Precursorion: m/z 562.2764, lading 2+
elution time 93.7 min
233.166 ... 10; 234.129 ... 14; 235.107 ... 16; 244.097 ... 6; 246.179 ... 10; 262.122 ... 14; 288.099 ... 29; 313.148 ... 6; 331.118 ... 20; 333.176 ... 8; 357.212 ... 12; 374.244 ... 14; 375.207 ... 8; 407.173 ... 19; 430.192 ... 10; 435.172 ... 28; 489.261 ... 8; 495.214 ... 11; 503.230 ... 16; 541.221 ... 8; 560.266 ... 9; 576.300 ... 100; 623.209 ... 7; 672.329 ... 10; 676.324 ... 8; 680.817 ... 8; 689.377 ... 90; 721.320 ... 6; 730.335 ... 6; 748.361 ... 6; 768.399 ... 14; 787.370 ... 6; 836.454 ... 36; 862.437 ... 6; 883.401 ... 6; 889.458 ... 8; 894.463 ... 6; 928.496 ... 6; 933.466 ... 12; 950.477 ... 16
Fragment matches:
246.179	y2
374.244	y3
489.261	y4
576.300	y5
689.377	y6
836.454	y7
950.477	y8
288.099	b2
435.172	b3
357.212	y3-NH3
933.466	y8-NH3
407.173	a3
430.192	internal-SDQV
Interpretation: [Acetyl]-MNFISDQVK
Estimated probability: 0.99
Modifications: acetylation on the N-terminus; Elemental formula: C49H78N12O16S; Neutral mass: 1122.538 Da

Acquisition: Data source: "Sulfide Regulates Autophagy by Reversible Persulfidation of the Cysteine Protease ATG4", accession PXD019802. The sample was sourced from Arabidopsis thaliana. The study asks whether hydrogen sulfide controls autophagy in Arabidopsis through persulfidation of the cysteine protease ATG4. For proteomics, leaves of soil-grown wild-type plants sprayed with water or abscisic acid (ABA) for 0, 3 and 6 h were enriched for persulfidated proteins. Three biological replicates were analysed by DDA and SWATH-MS. Sample conditions: genotype: wild type; material: leaf; treatment: abscisic acid; time: 3 h; medium: soil; extract: persulfidated proteins (tag-switch, streptavidin enrichment). Proteolytic enzyme: trypsin. Recorded on TripleTOF 5600.